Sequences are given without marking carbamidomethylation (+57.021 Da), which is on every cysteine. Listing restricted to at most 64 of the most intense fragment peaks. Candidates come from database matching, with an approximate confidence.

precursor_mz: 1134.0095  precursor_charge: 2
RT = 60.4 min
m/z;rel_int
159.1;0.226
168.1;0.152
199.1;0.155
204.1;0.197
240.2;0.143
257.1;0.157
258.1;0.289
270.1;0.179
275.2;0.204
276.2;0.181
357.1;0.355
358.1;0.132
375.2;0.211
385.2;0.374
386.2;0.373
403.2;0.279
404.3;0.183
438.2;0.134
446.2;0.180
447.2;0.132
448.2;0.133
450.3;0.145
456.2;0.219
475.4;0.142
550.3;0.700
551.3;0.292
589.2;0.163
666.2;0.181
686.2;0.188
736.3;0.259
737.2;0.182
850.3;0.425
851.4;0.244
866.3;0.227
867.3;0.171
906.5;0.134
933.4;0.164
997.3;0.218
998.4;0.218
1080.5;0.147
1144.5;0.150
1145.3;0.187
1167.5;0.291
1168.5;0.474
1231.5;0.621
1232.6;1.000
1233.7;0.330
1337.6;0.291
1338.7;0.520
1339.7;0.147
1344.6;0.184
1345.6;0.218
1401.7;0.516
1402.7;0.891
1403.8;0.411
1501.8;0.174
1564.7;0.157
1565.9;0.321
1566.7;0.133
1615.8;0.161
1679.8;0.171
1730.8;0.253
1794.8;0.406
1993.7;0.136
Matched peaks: 275.2 -> y(2) +QK; 403.2 -> y(3) +Q; 550.3 -> y(4) +F; 736.3 -> y(5) +W; 850.3 -> y(6) +N; 997.3 -> y(7) +M(ox); 1144.5 -> y(8) +F; 1231.5 -> y(9) +S; 1344.6 -> y(10) +I; 1401.7 -> y(11) +G; 1564.7 -> y(12) +Y; 375.2 -> b(4); 589.2 -> b(6) +VD; 866.3 -> b(8) +NY; 257.1 -> y(2)-H2O; 258.1 -> y(2)-NH3; 385.2 -> y(3)-H2O; 270.1 -> b(3)-H2O; 357.1 -> b(4)-H2O; 456.2 -> b(5)-H2O; 686.2 -> b(7)-NH3; 446.2 -> a(5); 551.3 -> y(4) isotope; 851.4 -> y(6) isotope
Peptide: ASESVDNYGISFM(ox)NWFQQK
Estimated probability: 99%
PTMs: oxidation on M13; Chemical formula: C101H143N25O33S; Calculated mass: 2266.0001 Da; Precursor mass error: +1.9 ppm; Matched intensity: 40%; Cleavages seen: 13 of 18; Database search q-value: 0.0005; Order taken from the database: A1-S4, V5-D6, Q18-K19

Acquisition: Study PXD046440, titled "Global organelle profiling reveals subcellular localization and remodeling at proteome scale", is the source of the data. The study covers Homo sapiens and Human coronavirus OC43. The sample: strain: HEK293; material: cells. The digestion used trypsin. Instrument used: Orbitrap Fusion Lumos. Fragmentation used: HCD. Expect fragment mass errors of up to 0.5 m/z.